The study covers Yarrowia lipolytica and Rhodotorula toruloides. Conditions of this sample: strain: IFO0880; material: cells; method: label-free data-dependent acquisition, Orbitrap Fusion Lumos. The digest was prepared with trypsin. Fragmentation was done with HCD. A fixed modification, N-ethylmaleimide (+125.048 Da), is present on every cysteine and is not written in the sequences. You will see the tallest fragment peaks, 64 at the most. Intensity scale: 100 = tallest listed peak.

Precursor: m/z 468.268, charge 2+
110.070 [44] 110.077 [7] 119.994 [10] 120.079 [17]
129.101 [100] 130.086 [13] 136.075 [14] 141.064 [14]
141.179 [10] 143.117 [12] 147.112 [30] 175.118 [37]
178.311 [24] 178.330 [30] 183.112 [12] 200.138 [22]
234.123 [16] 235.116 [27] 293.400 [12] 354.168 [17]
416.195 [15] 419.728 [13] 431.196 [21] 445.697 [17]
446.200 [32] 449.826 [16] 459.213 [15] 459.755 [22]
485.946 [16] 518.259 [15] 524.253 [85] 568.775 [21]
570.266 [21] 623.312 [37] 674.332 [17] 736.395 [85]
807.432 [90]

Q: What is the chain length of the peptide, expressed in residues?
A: A total of 8 residues.

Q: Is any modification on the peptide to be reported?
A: None.

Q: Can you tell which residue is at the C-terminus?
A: Arginine, R.

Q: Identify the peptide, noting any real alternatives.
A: KALVAYDR
ID confidence: high, 99%
Not ruled out: nothing close

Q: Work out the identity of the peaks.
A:
* 175.118 = y1+
* 623.312 = y5+
* 736.395 = y6+
* 807.432 = y7+
* 200.138 = b2+
* 183.112 = b2-NH3+
* 459.755 = precursor-NH3++
* 136.075 = immonium Y

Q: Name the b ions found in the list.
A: b2.

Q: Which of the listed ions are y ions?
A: y1, y5, y6 and y7.